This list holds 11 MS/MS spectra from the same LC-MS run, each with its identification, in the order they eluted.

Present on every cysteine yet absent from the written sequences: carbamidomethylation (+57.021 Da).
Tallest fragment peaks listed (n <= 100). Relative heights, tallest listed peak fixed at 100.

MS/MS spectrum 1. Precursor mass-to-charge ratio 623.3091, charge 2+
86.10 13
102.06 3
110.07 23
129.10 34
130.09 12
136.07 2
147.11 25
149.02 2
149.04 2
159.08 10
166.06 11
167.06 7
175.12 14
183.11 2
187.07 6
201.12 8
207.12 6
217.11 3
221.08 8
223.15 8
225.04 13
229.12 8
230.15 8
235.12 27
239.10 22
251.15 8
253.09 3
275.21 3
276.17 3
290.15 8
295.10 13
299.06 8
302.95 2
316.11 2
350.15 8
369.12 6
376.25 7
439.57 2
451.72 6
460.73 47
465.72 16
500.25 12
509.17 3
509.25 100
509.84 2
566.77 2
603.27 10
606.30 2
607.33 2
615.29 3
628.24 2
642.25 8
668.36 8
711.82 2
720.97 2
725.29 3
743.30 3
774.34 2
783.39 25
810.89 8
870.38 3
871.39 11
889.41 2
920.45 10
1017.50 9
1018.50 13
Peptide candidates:
  IDPHDYETKK, 0.99
Mods: none
Chemical formula: C55H84N14O19
Theoretical neutral mass: 1244.6037 Da
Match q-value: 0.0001
Protein's organism: Frankia alni
Observed mass: 1244.604 Da
Order not shown by the fragments: Y6-E7
Fragment matches: y1+ = 147.11 | y2+ = 275.21 | y3+ = 376.25 | y5+ = 668.36 | y6+ = 783.39 | y7+ = 920.45 | y7++ = 460.73 | y8+ = 1017.50 | y8++ = 509.25 | y9++ = 566.77 | b2+ = 229.12 | y1-H2O+ = 129.10 | y1-NH3+ = 130.09 | y7-H2O++ = 451.72 | y8-H2O++ = 500.25 | a2+ = 201.12 | internal PH-CO = 207.12 | internal TK = 230.15 | internal PH = 235.12 | internal HD = 253.09 | internal DPH = 350.15 | internal PHDYE = 642.25 | internal PHDYET = 743.30 | imm. L/I = 86.10 | imm. E = 102.06 | imm. H = 110.07 | imm. Y = 136.07

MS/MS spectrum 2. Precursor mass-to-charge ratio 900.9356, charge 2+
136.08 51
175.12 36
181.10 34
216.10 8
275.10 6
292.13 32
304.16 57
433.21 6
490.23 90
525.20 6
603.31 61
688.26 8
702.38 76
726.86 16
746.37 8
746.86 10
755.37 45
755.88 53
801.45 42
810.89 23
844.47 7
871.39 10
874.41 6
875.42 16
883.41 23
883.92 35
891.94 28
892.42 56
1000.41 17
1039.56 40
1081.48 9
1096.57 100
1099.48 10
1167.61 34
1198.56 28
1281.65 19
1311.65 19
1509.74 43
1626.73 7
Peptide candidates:
  YQGGNNAGHTVVIGEER, 0.99
Mods: none
Chemical formula: C75H117N25O27
Theoretical neutral mass: 1799.8551 Da
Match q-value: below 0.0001
Protein's organism: Frankia alni
Observed mass: 1799.857 Da
Order not shown by the fragments: Y1-Q2, G4-N5, H9-T10
Fragment matches: y1+ = 175.12 | y2+ = 304.16 | y3+ = 433.21 | y4+ = 490.23 | y5+ = 603.31 | y6+ = 702.38 | y7+ = 801.45 | y9+ = 1039.56 | y10+ = 1096.57 | y11+ = 1167.61 | y12+ = 1281.65 | y14++ = 726.86 | y15+ = 1509.74 | y15++ = 755.37 | b2+ = 292.13 | b10+ = 1000.41 | b11+ = 1099.48 | b12+ = 1198.56 | b13+ = 1311.65 | y15-H2O++ = 746.37 | y15-NH3++ = 746.86 | y16-NH3++ = 810.89 | b2-NH3+ = 275.10 | b7-NH3+ = 688.26 | b11-H2O+ = 1081.48 | precursor-H2O++ = 891.94 | precursor-NH3++ = 892.42 | imm. Y = 136.08 | y15++ 13C = 755.88

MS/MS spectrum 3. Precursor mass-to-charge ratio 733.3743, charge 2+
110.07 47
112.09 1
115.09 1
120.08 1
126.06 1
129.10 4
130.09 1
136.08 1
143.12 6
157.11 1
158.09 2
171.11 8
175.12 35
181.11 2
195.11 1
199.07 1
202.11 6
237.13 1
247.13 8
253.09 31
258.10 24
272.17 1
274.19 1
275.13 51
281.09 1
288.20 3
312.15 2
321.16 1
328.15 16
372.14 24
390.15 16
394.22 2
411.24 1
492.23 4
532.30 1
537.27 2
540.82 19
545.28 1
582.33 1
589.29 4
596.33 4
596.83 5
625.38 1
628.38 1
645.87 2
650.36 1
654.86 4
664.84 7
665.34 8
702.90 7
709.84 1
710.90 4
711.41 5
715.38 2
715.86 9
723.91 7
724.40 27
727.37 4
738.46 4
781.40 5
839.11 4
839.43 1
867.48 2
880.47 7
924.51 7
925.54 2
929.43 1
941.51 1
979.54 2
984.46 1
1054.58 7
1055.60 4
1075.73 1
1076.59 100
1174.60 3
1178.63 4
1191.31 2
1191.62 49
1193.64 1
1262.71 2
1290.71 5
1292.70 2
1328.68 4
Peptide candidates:
  HHDPVVMIQAYR, 0.99
Mods: none
Chemical formula: C65H100N20O17S
Theoretical neutral mass: 1464.7296 Da
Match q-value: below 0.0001
Protein's organism: Frankia alni
Observed mass: 1464.734 Da
Order not shown by the fragments: Q9-Y11
Fragment matches: y1+ = 175.12 | y4+ = 537.27 | y5+ = 650.36 | y6+ = 781.40 | y7+ = 880.47 | y8+ = 979.54 | y9+ = 1076.59 | y10+ = 1191.62 | y11+ = 1328.68 | y11++ = 664.84 | b2+ = 275.13 | b3+ = 390.15 | y1-H2O+ = 157.11 | y1-NH3+ = 158.09 | y2-NH3+ = 321.16 | b3-H2O+ = 372.14 | a2+ = 247.13 | internal HD = 253.09 | internal DPV = 312.15 | imm. H = 110.07 | imm. R-NH3 = 112.09 | imm. Y = 136.08 | y11++ 13C = 665.34

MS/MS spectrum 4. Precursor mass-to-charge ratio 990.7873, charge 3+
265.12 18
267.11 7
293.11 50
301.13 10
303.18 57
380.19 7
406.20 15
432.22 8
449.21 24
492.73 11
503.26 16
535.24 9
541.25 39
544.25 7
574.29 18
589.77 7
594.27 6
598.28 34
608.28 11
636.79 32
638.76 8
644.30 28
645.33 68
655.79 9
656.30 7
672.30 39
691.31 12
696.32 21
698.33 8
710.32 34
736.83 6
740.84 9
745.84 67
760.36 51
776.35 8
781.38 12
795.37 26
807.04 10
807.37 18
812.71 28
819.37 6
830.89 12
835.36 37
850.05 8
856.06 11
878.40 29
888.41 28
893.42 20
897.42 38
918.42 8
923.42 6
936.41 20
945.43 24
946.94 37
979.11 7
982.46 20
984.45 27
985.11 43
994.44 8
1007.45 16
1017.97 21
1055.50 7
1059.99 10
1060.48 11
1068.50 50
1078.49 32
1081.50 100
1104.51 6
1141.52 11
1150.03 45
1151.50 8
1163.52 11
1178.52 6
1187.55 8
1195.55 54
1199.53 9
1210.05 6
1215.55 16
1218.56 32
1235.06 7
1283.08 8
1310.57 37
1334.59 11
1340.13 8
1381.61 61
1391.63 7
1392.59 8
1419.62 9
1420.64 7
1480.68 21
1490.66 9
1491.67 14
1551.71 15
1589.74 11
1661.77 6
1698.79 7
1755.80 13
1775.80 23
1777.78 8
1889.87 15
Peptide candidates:
  YELEHYTAAHGFAVADNPSHDAAAEQR, 0.99
Mods: none
Chemical formula: C129H184N38O44
Theoretical neutral mass: 2969.3329 Da
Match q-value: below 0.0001
Protein's organism: Frankia alni
Observed mass: 2969.340 Da
Order not shown by the fragments: Y1-E2, Q26-R27
Fragment matches: y2+ = 303.18 | y3+ = 432.22 | y4+ = 503.26 | y5+ = 574.29 | y6+ = 645.33 | y7+ = 760.36 | y8+ = 897.42 | y8++ = 449.21 | y9+ = 984.45 | y9++ = 492.73 | y10+ = 1081.50 | y10++ = 541.25 | y11+ = 1195.55 | y11++ = 598.28 | y12+ = 1310.57 | y12++ = 655.79 | y13+ = 1381.61 | y13++ = 691.31 | y14+ = 1480.68 | y14++ = 740.84 | y15+ = 1551.71 | y15++ = 776.35 | y16+ = 1698.79 | y17+ = 1755.80 | y17++ = 878.40 | y18++ = 946.94 | y19++ = 982.46 | y20++ = 1017.97 | y21++ = 1068.50 | y22++ = 1150.03 | y23++ = 1218.56 | y24++ = 1283.08 | y25+++ = 893.42 | b2+ = 293.11 | b3+ = 406.20 | b4+ = 535.24 | b5+ = 672.30 | b6+ = 835.36 | b7+ = 936.41 | b8+ = 1007.45 | b9+ = 1078.49 | b10+ = 1215.55 | b10++ = 608.28 | b11++ = 636.79 | b12++ = 710.32 | b13+ = 1490.66 | b13++ = 745.84 | b14+ = 1589.74 | b14++ = 795.37 | b15++ = 830.89 | b16+ = 1775.80 | b16++ = 888.41 | b17++ = 945.43 | b21++ = 1163.52 | b25++ = 1334.59 | y11-NH3+ = 1178.52 | y11-NH3++ = 589.77 | y21-NH3++ = 1059.99 | y22-NH3++ = 1141.52 | y23-NH3++ = 1210.05 | b9-H2O+ = 1060.48 | b13-H2O++ = 736.83 | a2+ = 265.12 | a5+ = 644.30 | a6+ = 807.37 | a10+ = 1187.55 | precursor-NH3+++ = 985.11 | internal EH = 267.11 | internal HY = 301.13 | internal LEH = 380.19 | b13+ 13C = 1491.67

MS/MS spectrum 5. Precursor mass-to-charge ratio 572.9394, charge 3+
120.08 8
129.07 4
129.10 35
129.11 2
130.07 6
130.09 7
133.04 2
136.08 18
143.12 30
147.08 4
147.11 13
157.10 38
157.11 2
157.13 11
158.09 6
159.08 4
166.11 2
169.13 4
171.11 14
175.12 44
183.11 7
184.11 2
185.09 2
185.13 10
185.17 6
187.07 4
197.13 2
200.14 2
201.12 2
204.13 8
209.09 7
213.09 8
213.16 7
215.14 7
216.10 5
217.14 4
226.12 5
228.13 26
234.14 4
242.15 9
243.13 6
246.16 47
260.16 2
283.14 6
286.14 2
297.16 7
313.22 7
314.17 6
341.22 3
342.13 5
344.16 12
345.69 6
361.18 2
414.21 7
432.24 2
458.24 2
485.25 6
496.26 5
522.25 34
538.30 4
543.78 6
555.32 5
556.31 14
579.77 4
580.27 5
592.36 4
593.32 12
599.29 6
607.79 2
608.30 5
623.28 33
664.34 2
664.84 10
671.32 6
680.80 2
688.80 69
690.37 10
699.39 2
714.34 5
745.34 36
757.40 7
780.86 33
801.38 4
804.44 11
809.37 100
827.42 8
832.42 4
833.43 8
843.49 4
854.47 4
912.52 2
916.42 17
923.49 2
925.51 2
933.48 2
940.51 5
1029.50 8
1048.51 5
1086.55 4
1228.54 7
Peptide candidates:
  VGALMSDSERGEFYR, 0.99
Mods: none
Chemical formula: C73H113N21O25S
Theoretical neutral mass: 1715.7937 Da
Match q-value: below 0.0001
Protein's organism: Frankia alni
Observed mass: 1715.796 Da
Order not shown by the fragments: S8-E9, G11-E12, F13-Y14
Fragment matches: y1+ = 175.12 | y3+ = 485.25 | y5+ = 671.32 | y6+ = 827.42 | y6++ = 414.21 | y8++ = 522.25 | y9++ = 579.77 | y10++ = 623.28 | y11++ = 688.80 | y12++ = 745.34 | y13++ = 780.86 | y14++ = 809.37 | b2+ = 157.10 | b3+ = 228.13 | b4+ = 341.22 | y1-H2O+ = 157.11 | y1-NH3+ = 158.09 | a2+ = 129.10 | a3+ = 200.14 | a4+ = 313.22 | internal GA = 129.07 | internal AL-CO = 157.13 | internal GE-CO = 159.08 | internal AL = 185.13 | internal GE = 187.07 | internal GAL = 242.15 | imm. F = 120.08 | imm. R = 129.11 | imm. Y = 136.08 | y9++ 13C = 580.27

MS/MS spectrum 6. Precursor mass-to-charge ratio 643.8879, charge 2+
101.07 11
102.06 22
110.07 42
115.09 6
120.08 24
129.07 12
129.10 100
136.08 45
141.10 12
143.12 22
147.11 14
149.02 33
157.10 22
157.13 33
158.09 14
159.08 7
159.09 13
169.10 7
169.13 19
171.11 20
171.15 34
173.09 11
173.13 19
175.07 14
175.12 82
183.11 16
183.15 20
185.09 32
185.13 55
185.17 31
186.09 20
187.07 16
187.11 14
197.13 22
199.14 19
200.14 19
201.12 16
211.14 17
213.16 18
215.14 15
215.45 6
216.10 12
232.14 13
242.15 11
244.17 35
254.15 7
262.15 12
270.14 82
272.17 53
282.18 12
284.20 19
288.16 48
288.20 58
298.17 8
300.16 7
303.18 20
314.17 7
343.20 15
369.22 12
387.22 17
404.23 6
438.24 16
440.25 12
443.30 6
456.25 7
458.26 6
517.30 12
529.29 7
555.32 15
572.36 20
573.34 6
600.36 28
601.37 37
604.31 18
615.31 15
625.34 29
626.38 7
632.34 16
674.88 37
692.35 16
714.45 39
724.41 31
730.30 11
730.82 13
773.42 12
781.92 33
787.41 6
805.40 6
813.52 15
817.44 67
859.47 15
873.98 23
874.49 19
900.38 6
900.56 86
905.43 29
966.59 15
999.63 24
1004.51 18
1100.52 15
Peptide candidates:
  SSLVSVLSAAKPK, 0.99
Mods: none
Chemical formula: C57H103N15O18
Theoretical neutral mass: 1285.7606 Da
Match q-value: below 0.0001
Protein's organism: Frankia alni
Observed mass: 1285.761 Da
Order not shown by the fragments: S8-A9, A10-K11
Fragment matches: y1+ = 147.11 | y2+ = 244.17 | y4+ = 443.30 | y6+ = 601.37 | y7+ = 714.45 | y8+ = 813.52 | y9+ = 900.56 | y10+ = 999.63 | b2+ = 175.07 | b3+ = 288.16 | b4+ = 387.22 | b6+ = 573.34 | y1-H2O+ = 129.10 | b3-H2O+ = 270.14 | b4-H2O+ = 369.22 | b5-H2O+ = 456.25 | b6-H2O+ = 555.32 | internal LSAA = 343.20

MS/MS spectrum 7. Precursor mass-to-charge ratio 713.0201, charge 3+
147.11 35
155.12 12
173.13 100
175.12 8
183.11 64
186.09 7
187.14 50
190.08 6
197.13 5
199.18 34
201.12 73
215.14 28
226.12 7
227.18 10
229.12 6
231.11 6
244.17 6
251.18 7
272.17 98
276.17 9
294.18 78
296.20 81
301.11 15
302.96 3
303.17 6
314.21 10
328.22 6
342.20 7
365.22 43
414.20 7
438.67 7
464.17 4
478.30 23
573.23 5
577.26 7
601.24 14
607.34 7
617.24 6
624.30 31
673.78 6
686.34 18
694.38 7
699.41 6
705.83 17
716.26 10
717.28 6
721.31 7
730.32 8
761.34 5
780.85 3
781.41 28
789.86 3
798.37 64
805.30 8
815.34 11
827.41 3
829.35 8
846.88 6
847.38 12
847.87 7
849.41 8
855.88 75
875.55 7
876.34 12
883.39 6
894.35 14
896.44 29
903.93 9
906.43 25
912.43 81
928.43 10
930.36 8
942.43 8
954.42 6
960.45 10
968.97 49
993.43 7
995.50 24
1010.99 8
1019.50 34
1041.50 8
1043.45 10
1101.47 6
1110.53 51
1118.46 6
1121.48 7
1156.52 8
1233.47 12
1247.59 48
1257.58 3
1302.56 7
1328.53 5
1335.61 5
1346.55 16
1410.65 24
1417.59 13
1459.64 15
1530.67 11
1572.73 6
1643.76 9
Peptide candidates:
  VTLLDGQYHDVDSSELAFK, 0.99
Mods: none
Chemical formula: C95H145N23O33
Theoretical neutral mass: 2136.0375 Da
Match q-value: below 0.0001
Protein's organism: Frankia alni
Observed mass: 2136.038 Da
Order not shown by the fragments: G6-Q7
Fragment matches: y1+ = 147.11 | y2+ = 294.18 | y3+ = 365.22 | y3++ = 183.11 | y4+ = 478.30 | y5+ = 607.34 | y6+ = 694.38 | y7+ = 781.41 | y8+ = 896.44 | y9+ = 995.50 | y10+ = 1110.53 | y11+ = 1247.59 | y11++ = 624.30 | y12+ = 1410.65 | y12++ = 705.83 | y14++ = 798.37 | y15++ = 855.88 | y16++ = 912.43 | y17++ = 968.97 | y18++ = 1019.50 | b2+ = 201.12 | b3+ = 314.21 | y2-H2O+ = 276.17 | y13-NH3++ = 761.34 | y14-NH3++ = 789.86 | y15-H2O++ = 846.88 | y17-NH3++ = 960.45 | b3-H2O+ = 296.20 | a2+ = 173.13 | internal GQ = 186.09 | internal TL-CO = 187.14 | internal TL-H2O = 197.13 | internal LL-CO = 199.18 | internal TL = 215.14 | internal LL = 227.18 | internal LD = 229.12 | internal DGQ = 301.11 | internal TLL = 328.22 | internal LLD = 342.20 | internal LDGQ = 414.20 | y15-H2O++ 13C = 847.38
Likely co-fragmented peptide: TPDSDGYSAVQLGYGEIDPR, 3+, precursor 714.00. Ions: y1+ = 175.12 | y2+ = 272.17 | y6+ = 686.34 | y7+ = 849.41 | b9+ = 894.35 | y8+ = 906.43 | b11+ = 1121.48

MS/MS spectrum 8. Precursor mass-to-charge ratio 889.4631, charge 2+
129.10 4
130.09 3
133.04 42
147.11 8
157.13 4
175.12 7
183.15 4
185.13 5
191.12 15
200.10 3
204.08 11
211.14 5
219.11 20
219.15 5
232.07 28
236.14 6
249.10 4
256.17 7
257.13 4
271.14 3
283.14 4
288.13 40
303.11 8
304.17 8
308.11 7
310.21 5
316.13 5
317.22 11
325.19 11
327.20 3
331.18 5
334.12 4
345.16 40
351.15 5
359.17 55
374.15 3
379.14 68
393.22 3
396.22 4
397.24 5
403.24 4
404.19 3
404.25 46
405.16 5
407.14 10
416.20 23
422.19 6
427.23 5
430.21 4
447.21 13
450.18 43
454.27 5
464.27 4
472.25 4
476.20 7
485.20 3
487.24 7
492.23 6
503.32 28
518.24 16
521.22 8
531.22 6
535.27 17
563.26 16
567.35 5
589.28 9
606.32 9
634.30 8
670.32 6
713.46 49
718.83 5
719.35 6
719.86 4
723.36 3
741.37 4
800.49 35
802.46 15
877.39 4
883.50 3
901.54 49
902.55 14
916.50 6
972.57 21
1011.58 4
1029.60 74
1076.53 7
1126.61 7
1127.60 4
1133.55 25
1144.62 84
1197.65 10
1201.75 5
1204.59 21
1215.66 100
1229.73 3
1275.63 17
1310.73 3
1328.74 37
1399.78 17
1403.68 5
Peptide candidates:
  AFCALADGATSPIVSGIK, 0.99
Mods: only the fixed ones
Chemical formula: C78H128N20O25S
Theoretical neutral mass: 1776.9080 Da
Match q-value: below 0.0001
Protein's organism: Frankia alni
Observed mass: 1776.912 Da
Order not shown by the fragments: A1-F2, P12-I13, G16-I17
Fragment matches: y1+ = 147.11 | y3+ = 317.22 | y4+ = 404.25 | y5+ = 503.32 | y7+ = 713.46 | y8+ = 800.49 | y9+ = 901.54 | y10+ = 972.57 | y11+ = 1029.60 | y12+ = 1144.62 | y13+ = 1215.66 | y14+ = 1328.74 | y15+ = 1399.78 | b2+ = 219.11 | b3+ = 379.14 | b4+ = 450.18 | b5+ = 563.26 | b6+ = 634.30 | b9+ = 877.39 | y1-H2O+ = 129.10 | y1-NH3+ = 130.09 | y11-H2O+ = 1011.58 | y12-H2O+ = 1126.61 | y12-NH3+ = 1127.60 | y13-H2O+ = 1197.65 | y14-H2O+ = 1310.73 | a2+ = 191.12 | a3+ = 351.15 | a4+ = 422.19 | a5+ = 535.27 | internal AL-CO = 157.13 | internal PI-CO = 183.15 | internal AL = 185.13 | internal CA-CO = 204.08 | internal PI = 211.14 | internal CA = 232.07 | internal ALA = 256.17 | internal FC = 308.11 | internal PIV = 310.21 | internal CAL = 345.16 | internal SPIV = 397.24 | internal CALA = 416.20 | internal FCAL = 492.23 | internal PIVSGI = 567.35 | imm. C(cam) = 133.04

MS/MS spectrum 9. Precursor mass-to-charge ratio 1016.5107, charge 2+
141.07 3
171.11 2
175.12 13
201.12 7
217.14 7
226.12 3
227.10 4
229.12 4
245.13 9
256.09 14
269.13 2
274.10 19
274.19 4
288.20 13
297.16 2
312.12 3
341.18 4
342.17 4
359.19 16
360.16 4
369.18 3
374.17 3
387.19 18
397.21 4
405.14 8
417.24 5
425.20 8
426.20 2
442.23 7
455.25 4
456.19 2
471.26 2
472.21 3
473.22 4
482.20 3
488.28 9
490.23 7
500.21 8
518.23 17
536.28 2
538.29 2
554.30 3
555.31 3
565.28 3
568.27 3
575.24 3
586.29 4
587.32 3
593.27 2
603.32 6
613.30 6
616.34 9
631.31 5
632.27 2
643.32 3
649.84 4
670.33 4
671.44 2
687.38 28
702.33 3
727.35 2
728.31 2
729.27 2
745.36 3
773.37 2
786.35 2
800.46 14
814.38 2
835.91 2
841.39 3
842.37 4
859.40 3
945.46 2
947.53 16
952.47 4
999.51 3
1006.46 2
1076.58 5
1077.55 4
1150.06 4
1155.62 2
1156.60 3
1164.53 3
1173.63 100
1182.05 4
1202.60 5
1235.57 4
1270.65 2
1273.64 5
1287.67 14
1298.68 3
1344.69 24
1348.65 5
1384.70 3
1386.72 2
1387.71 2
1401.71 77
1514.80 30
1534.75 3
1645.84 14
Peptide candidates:
  GTDIMLGGNPEFIAQAELR, 0.99
Mods: none
Chemical formula: C88H142N24O29S
Theoretical neutral mass: 2031.0095 Da
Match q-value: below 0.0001
Protein's organism: Frankia alni
Observed mass: 2031.007 Da
Order not shown by the fragments: G1-D3
Fragment matches: y1+ = 175.12 | y2+ = 288.20 | y3+ = 417.24 | y4+ = 488.28 | y5+ = 616.34 | y6+ = 687.38 | y7+ = 800.46 | y8+ = 947.53 | y9+ = 1076.58 | y10+ = 1173.63 | y10++ = 587.32 | y11+ = 1287.67 | y12+ = 1344.69 | y13+ = 1401.71 | y14+ = 1514.80 | y15+ = 1645.84 | b3+ = 274.10 | b4+ = 387.19 | b5+ = 518.23 | b6+ = 631.31 | b8+ = 745.36 | b9+ = 859.40 | y4-NH3+ = 471.26 | y10-H2O+ = 1155.62 | y10-NH3+ = 1156.60 | y11-NH3+ = 1270.65 | b2-H2O+ = 141.07 | b3-H2O+ = 256.09 | b4-H2O+ = 369.18 | b6-H2O+ = 613.30 | b7-H2O+ = 670.33 | b8-H2O+ = 727.35 | b9-H2O+ = 841.39 | b9-NH3+ = 842.37 | a4+ = 359.19 | a5+ = 490.23 | a6+ = 603.32 | internal LG = 171.11 | internal DI-CO = 201.12 | internal IM-CO = 217.14 | internal PE = 227.10 | internal DI = 229.12 | internal IM = 245.13 | internal GNP = 269.13 | internal DIM = 360.16 | internal PEF = 374.17 | internal QAEL = 442.23

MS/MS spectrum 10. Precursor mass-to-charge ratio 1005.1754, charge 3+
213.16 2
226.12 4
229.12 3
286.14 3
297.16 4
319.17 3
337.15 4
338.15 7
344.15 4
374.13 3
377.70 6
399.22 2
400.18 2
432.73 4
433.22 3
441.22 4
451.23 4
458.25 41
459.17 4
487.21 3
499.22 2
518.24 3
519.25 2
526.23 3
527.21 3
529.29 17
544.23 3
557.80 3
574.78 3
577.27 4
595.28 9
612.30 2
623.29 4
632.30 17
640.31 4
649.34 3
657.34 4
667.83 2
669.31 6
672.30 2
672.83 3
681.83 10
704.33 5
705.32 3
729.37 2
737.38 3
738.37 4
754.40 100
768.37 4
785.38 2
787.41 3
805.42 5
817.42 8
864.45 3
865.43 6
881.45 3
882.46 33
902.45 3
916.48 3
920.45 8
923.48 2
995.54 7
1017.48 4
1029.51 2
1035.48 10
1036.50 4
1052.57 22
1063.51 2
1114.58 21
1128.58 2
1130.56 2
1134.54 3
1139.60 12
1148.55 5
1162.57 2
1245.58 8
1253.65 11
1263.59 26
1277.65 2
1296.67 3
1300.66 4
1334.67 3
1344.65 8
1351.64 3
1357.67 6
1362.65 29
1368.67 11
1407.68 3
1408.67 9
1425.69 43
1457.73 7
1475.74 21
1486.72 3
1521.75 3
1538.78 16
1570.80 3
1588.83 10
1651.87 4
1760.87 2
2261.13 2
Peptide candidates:
  EAHLGSPIDDLDVILGDNSGIQPQAPWR, 0.99
Mods: none
Chemical formula: C132H205N37O44
Theoretical neutral mass: 3012.4941 Da
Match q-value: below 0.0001
Protein's organism: Frankia alni
Observed mass: 3012.504 Da
Order not shown by the fragments: E1-H3, G5-S6, P7-I8, P26-R28
Fragment matches: y3+ = 458.25 | y4+ = 529.29 | y5+ = 657.34 | y6+ = 754.40 | y6++ = 377.70 | y7+ = 882.46 | y8+ = 995.54 | y9+ = 1052.57 | y10+ = 1139.60 | y11+ = 1253.65 | y12+ = 1368.67 | y13+ = 1425.69 | y14+ = 1538.78 | y15+ = 1651.87 | b3+ = 338.15 | b4+ = 451.23 | b4++ = 226.12 | b6+ = 595.28 | b8+ = 805.42 | b9+ = 920.45 | b10+ = 1035.48 | b10++ = 518.24 | b11+ = 1148.55 | b11++ = 574.78 | b12+ = 1263.59 | b12++ = 632.30 | b13+ = 1362.65 | b13++ = 681.83 | b14+ = 1475.74 | b14++ = 738.37 | b15+ = 1588.83 | b17+ = 1760.87 | b22++ = 1130.56 | y6-NH3+ = 737.38 | y7-NH3+ = 865.43 | y12-NH3+ = 1351.64 | y13-H2O+ = 1407.68 | y13-NH3+ = 1408.67 | y14-NH3+ = 1521.75 | b4-H2O+ = 433.22 | b6-H2O+ = 577.27 | b8-H2O+ = 787.41 | b9-H2O+ = 902.45 | b12-H2O+ = 1245.58 | b12-H2O++ = 623.29 | b13-H2O+ = 1344.65 | b13-H2O++ = 672.83 | b14-H2O+ = 1457.73 | b14-H2O++ = 729.37 | b15-H2O+ = 1570.80 | internal VI = 213.16 | internal ID = 229.12 | internal LGD = 286.14 | internal PQA = 297.16 | internal IDD = 344.15 | internal GDNS = 374.13 | internal ILGD = 399.22 | internal LGDN = 400.18 | internal DDLD = 459.17 | internal PIDDLD = 669.31
Likely co-fragmented peptide: AVGIDLGTTNSVVSVLEGGEPTVIANAEGSR, 3+, precursor 1004.86. Ions: y3+ = 319.17 | y5+ = 519.25 | y7+ = 704.33 | y8+ = 817.42 | y9+ = 916.48 | y11+ = 1114.58 | b12+ = 1128.58 | y14+ = 1357.67 | y15+ = 1486.72

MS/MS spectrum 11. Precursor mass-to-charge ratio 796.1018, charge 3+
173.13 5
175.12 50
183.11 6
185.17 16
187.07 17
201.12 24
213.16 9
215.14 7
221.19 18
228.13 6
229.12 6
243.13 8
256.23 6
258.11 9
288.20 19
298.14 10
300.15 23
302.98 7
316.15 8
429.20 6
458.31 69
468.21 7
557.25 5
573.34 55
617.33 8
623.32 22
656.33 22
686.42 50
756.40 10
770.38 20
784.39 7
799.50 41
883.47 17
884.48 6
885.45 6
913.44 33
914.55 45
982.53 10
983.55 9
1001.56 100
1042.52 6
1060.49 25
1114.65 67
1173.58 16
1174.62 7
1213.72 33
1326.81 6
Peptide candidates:
  DAIEQVGAEFLVLSDLLDGLLR, 0.99
Mods: none
Chemical formula: C107H176N26O35
Theoretical neutral mass: 2385.2791 Da
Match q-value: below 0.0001
Protein's organism: Frankia alni
Observed mass: 2385.284 Da
Order not shown by the fragments: D1-A2, G7-A8, S14-D15, G19-L20
Fragment matches: y1+ = 175.12 | y2+ = 288.20 | y4+ = 458.31 | y5+ = 573.34 | y6+ = 686.42 | y7+ = 799.50 | y9+ = 1001.56 | y10+ = 1114.65 | y11+ = 1213.72 | y12+ = 1326.81 | b2+ = 187.07 | b3+ = 300.15 | b4+ = 429.20 | b5+ = 557.25 | b6+ = 656.33 | b8+ = 784.39 | b9+ = 913.44 | b10+ = 1060.49 | b11+ = 1173.58 | y9-H2O+ = 983.55 | internal LS-CO = 173.13 | internal LS-H2O = 183.11 | internal LV-CO = 185.17 | internal LS = 201.12 | internal LV = 213.16 | internal IE-CO = 215.14 | internal DL = 229.12 | internal IE = 243.13 | internal EQ = 258.11 | internal LSD-H2O = 298.14 | internal LSD = 316.15

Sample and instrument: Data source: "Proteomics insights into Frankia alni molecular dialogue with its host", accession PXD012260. Sample source (organism): Frankia alni ACN14a. Sample conditions: strain: ACN14a. enzyme=trypsin. Measurements were performed with Q Exactive as the instrument.